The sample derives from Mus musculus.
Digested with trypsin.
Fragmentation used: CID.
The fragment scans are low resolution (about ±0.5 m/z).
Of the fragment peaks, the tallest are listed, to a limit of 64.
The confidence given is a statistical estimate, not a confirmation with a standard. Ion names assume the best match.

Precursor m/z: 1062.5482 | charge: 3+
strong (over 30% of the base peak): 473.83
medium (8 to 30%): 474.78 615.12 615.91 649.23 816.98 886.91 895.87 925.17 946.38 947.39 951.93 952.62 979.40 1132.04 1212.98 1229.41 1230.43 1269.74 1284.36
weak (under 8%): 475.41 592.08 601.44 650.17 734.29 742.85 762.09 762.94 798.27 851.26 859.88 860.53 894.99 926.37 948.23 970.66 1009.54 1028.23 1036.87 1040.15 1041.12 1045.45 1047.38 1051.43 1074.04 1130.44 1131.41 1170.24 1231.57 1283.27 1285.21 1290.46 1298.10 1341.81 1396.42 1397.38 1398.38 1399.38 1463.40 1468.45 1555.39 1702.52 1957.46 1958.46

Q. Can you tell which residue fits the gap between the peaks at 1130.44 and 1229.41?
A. For a gap of 98.97, the match is valine (V), with residue mass 99.07.

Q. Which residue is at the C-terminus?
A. Arginine (R)

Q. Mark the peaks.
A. 473.83: b4(2+), 592.08: y5, 615.12: b7(2+), 649.23: y6, 650.17: y6 M+1, 742.85: b10(2+), 762.09: y7, 859.88: b12(2+), 886.91: y16(2+), 895.87: b13(2+), 925.17: y8, 946.38: b4, 951.93: b14(2+), 979.40: y18(2+), 1028.23: y19(2+), 1040.15: y9, 1130.44: b6, 1212.98: b18(2+), 1229.41: b7, 1230.43: b7 M+1, 1283.27: y11, 1396.42: y12, 1397.38: y12 M+1

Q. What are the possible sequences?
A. (tmt)-FK(tmt)PDPSVPSAFSALNEDYIGSGWSR [99%]

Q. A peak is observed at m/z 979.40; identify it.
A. m/z 979.40 represents y18(2+), namely the last 18 residues (PSAFSALNEDYIGSGWSR), charge 2+.

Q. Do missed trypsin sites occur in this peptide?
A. Missed sites: 0.

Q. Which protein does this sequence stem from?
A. Nuclease EXOG, mitochondrial (Exog, Q8C163), residues 114 to 138.